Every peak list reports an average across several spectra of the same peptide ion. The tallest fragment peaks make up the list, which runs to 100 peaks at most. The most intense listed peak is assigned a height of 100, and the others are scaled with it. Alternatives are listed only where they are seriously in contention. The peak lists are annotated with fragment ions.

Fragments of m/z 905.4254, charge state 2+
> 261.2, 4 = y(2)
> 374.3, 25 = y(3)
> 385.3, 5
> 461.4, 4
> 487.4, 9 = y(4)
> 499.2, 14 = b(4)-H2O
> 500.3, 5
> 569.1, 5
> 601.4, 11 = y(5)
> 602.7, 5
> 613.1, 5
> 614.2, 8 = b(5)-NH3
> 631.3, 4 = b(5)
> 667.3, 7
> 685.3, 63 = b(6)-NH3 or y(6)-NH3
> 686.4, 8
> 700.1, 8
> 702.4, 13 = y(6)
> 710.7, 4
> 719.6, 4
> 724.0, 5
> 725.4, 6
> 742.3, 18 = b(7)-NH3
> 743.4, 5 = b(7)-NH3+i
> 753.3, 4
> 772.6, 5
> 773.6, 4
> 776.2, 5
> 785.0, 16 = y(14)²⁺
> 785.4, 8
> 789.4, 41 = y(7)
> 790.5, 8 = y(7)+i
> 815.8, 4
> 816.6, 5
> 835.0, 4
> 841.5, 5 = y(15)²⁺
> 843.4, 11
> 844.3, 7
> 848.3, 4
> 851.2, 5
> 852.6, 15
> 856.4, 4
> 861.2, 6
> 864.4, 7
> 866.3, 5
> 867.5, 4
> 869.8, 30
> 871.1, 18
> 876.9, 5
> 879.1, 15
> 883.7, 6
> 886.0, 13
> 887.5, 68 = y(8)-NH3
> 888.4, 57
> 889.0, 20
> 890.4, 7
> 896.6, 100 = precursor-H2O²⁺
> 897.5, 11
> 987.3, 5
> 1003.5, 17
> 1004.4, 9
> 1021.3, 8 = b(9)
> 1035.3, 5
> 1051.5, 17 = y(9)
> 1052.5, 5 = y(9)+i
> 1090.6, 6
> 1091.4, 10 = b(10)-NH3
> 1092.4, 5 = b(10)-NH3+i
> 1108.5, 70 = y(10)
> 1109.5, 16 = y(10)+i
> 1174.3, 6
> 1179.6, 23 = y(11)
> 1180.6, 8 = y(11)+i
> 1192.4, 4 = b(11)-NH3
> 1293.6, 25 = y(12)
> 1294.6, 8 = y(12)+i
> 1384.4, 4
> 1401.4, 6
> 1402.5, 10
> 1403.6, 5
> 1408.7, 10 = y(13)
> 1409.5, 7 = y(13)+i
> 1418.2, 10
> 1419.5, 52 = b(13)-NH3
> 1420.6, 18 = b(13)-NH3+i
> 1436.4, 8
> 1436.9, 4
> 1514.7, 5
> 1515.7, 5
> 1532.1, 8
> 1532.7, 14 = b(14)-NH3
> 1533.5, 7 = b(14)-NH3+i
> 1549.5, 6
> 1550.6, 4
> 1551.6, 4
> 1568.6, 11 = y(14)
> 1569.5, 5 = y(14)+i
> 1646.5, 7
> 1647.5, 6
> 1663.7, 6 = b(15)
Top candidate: QLC(cam)DNAGFDSTNILNK
How sure: 0.99
Chemical formula: C75H120N22O28S
Matched intensity: 60%
Bond coverage: 14 of 15
Protein's organism: Schizosaccharomyces pombe

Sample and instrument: Species sampled: Schizosaccharomyces pombe. Peptides were fragmented with CID. MS2 resolution: low (0.5 m/z tolerance).